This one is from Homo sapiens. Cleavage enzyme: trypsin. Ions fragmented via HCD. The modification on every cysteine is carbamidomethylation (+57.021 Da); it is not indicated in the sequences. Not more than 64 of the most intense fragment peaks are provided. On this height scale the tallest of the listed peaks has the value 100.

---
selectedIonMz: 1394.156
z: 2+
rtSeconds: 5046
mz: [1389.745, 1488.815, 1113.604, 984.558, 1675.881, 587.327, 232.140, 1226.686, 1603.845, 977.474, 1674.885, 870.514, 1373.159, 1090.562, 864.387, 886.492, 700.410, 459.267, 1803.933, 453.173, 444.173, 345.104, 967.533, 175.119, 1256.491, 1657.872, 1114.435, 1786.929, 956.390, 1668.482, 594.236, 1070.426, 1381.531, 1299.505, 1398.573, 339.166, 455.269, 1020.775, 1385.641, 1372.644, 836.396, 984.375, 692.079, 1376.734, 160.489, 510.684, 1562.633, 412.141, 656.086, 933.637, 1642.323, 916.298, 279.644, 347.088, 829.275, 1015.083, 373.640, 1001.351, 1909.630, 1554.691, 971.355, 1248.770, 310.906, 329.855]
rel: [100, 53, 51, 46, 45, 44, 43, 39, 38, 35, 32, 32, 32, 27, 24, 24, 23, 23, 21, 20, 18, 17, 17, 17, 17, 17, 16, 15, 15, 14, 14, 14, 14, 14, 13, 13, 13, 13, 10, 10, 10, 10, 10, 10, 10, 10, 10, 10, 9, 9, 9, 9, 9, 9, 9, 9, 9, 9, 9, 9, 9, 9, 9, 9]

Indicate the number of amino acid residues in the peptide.
A total of 24 residues.

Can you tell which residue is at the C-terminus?
R (arginine).

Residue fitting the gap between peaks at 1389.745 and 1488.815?
gap=99.070; residue=valine (V); residue mass=99.068

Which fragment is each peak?
175.119 is y1 | 232.140 is y2 | 459.267 is y4 | 587.327 is y5 | 700.410 is y6 | 870.514 is y8 | 984.558 is y9 | 1113.604 is y10 | 1226.686 is y11 | 1389.745 is y12 | 1488.815 is y13 | 1603.845 is y14 | 1674.885 is y15 | 1803.933 is y16 | 984.375 is b8 | 1299.505 is b11 | 1398.573 is b12 | 967.533 is y9-NH3 | 1657.872 is y15-NH3 | 339.166 is b3-NH3 | 1381.531 is b12-NH3 | 956.390 is a8 | 1385.641 is parent-NH3++ | 345.104 is int. NDD | 444.173 is int. VNDD | 453.173 is int. HEAD | 1675.881 is y15 13C

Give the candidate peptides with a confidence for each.
- (carb)-VVNDDCTHEADVYIENGIIQQVGR 99%

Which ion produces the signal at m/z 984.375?
The identity of the m/z 984.375 peak is b8: the first 8 residues (VVNDDCTH), charge 1+.

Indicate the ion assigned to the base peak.
Ion y12 is the peak at m/z 1389.745: the last 12 residues (YIENGIIQQVGR), charge 1+.

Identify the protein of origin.
Dihydropyrimidinase-related protein 5 (DPYSL5, Q9BPU6), residues 17 to 40.

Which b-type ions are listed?
b8, b11 and b12.